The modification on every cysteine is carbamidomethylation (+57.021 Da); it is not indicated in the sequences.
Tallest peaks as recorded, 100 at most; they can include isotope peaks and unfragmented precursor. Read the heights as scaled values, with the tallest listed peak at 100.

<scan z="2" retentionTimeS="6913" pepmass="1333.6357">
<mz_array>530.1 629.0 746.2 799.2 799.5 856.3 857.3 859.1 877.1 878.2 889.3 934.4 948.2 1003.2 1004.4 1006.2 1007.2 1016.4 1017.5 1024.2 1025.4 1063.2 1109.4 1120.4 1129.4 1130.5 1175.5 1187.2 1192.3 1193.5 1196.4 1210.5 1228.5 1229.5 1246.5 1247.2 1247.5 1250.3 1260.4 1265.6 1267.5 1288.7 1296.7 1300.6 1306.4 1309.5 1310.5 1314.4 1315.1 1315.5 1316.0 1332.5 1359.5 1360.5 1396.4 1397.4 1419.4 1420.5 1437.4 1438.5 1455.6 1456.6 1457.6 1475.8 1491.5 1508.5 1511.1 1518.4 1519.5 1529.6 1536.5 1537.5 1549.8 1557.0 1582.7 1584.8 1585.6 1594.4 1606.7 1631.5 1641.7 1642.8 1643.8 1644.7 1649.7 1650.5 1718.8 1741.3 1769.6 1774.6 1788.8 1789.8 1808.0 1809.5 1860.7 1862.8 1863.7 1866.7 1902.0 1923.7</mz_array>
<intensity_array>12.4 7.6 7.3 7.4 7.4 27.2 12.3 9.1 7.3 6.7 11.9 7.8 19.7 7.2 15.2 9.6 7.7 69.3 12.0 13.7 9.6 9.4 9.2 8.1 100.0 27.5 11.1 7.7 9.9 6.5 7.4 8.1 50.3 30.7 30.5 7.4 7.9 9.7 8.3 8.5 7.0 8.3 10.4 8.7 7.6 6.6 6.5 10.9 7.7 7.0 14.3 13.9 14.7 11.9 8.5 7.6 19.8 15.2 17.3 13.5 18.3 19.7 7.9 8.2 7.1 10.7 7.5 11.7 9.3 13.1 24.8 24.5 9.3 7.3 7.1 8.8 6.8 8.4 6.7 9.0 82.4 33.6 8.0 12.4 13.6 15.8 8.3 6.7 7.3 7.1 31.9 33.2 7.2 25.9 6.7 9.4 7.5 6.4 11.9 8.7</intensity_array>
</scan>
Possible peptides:
1) EECETDLFGEQVVLCGGLVELIR with an M+1 precursor (strong)
Formula: C114H185N29O40S2
Intensity explained: 64%
Bonds covered: 12 of 22
Residues whose order the peaks leave open: E1-D6, Q11-V12, L18-V19, E20-R23
Ion assignments:
530.1	y4
746.2	b6-H2O
799.5	y7
856.3	y8
857.3	y8 iso1
859.1	b7-H2O
877.1	b7
1006.2	b8-H2O
1016.4	y9
1017.5	y9 iso1
1024.2	b8
1025.4	b8 iso1
1063.2	b9-H2O
1129.4	y10
1130.5	y10 iso1
1192.3	b10-H2O
1210.5	y11-H2O or b10
1228.5	y11
1229.5	y11 iso1
1309.5	y12-H2O
1419.4	b12-H2O
1420.5	b12-H2O iso1
1437.4	b12
1438.5	b12 iso1
1455.6	y13
1456.6	y13 iso1
1508.5	a13
1518.4	b13-H2O
1519.5	b13-H2O iso1
1536.5	b13
1537.5	b13 iso1
1584.8	y14
1585.6	y14 iso1
1631.5	b14-H2O
1641.7	y15
1642.8	y15 iso1
1649.7	b14
1650.5	b14 iso1
1788.8	y16
1789.8	y16 iso1
1809.5	b15
1866.7	b16
1902.0	y17
1923.7	b17

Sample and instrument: The biological material was derived from Rhizobium cf. leguminosarum. Cleaved with trypsin. Fragmentation: CID; instrument: LTQ Orbitrap Elite. MS2 resolution: low (0.5 m/z tolerance).